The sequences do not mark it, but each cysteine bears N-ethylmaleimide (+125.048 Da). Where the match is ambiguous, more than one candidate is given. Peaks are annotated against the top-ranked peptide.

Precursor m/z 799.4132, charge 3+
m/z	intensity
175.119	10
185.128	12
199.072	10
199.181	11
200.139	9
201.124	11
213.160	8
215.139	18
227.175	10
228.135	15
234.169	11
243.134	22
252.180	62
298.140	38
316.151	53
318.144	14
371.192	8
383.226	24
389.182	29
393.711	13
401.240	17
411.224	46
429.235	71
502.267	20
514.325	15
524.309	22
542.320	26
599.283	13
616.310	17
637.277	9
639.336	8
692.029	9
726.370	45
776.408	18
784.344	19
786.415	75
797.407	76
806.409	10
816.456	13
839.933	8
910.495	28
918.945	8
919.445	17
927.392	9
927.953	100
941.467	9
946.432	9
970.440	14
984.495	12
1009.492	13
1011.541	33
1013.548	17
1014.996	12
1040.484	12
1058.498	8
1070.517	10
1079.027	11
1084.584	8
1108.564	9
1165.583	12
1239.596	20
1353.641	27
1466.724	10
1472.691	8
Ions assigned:
185.128: int. AL
199.072: b2-H2O
199.181: int. LI-CO
200.139: int. LN-CO
213.160: int. VL
215.139: int. TI
227.175: int. LI
228.135: int. LN
234.169: y2-H2O
252.180: y2
298.140: b3-H2O
316.151: b3
318.144: int. PGY
389.182: int. PGYA
401.240: a4
411.224: b4-H2O
429.235: b4
502.267: int. PGYAL
514.325: a5
524.309: b5-H2O
542.320: b5
616.310: int. PGYALN
639.336: y5
726.370: y6
797.407: y7
910.495: y8
918.945: y16-H2O++
919.445: y16-NH3++
927.953: y16++
984.495: y17++
1011.541: y9
1239.596: y10
1353.641: y11
1466.724: y12
Shortlist:
1. ESVLIPGYALNCTIASQQMPK[Label:13C(6)15N(2)]	99%
PTMs: a heavy SILAC label on K21
Precursor mass error: +7.1 ppm
Intensity explained: 68%
Taxon: Drosophila melanogaster
Precursor neutral mass: 2395.218 Da

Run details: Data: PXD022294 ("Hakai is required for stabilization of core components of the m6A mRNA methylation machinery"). Taxon: Drosophila melanogaster. Experimental condition: strain: S2R+; material: cells; silac mix: Hakai knockdown (heavy) vs lacZ control knockdown (light), forward. For digestion, trypsin was used. The measurements used Q Exactive Plus as the mass spectrometer and HCD for fragmentation.